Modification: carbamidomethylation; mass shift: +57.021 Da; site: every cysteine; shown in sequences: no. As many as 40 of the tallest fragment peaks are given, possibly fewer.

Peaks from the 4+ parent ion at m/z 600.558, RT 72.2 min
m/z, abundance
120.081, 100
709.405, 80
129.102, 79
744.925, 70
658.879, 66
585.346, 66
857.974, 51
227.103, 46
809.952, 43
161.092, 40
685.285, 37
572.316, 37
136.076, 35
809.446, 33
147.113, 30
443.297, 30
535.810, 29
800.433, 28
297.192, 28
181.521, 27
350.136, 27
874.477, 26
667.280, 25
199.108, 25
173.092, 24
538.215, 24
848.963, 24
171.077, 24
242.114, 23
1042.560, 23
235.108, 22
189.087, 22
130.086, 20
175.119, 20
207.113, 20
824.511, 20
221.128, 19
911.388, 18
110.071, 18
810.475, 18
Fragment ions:
| m/z | ion |
|---|---|
| 147.113 | y1 |
| 443.297 | y4 |
| 535.810 | y9(2+) |
| 585.346 | y10(2+) |
| 658.879 | y11(2+) |
| 709.405 | y12(2+) |
| 744.925 | y13(2+) |
| 809.446 | y14(2+) |
| 857.974 | y15(2+) |
| 572.316 | y15(3+) |
| 189.087 | b2 |
| 538.215 | b5 |
| 685.285 | b6 |
| 911.388 | b8 |
| 129.102 | y1-H2O |
| 130.086 | y1-NH3 |
| 800.433 | y14-H2O(2+) |
| 848.963 | y15-H2O(2+) |
| 171.077 | b2-H2O |
| 242.114 | b3-H2O |
| 667.280 | b6-H2O |
| 161.092 | a2 |
| 173.092 | int AT |
| 199.108 | int PE-CO |
| 207.113 | int AY-CO |
| 227.103 | int PE |
| 235.108 | int AY |
| 297.192 | int PAK |
| 350.136 | int AYD |
| 120.081 | Imm-F |
| 136.076 | Imm-Y |
| 809.952 | y14(2+) 13C |
Assignment: TSAYDFPEATFVTRPCLPAKK (99%)
Modifications: only the fixed ones; Formula: C109H167N27O32S; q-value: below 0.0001; Measured neutral mass: 2398.203 Da; Residues whose order the peaks leave open: T1-S2, A3-D5, T13-L17, P18-K20

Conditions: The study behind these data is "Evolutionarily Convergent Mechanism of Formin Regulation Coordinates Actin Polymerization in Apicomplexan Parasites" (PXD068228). Sample origin: Toxoplasma gondii ME49. The sample: strain: ME49; extract: in-gel tryptic digest. Proteolysis: trypsin. The peptides were measured on Orbitrap Eclipse.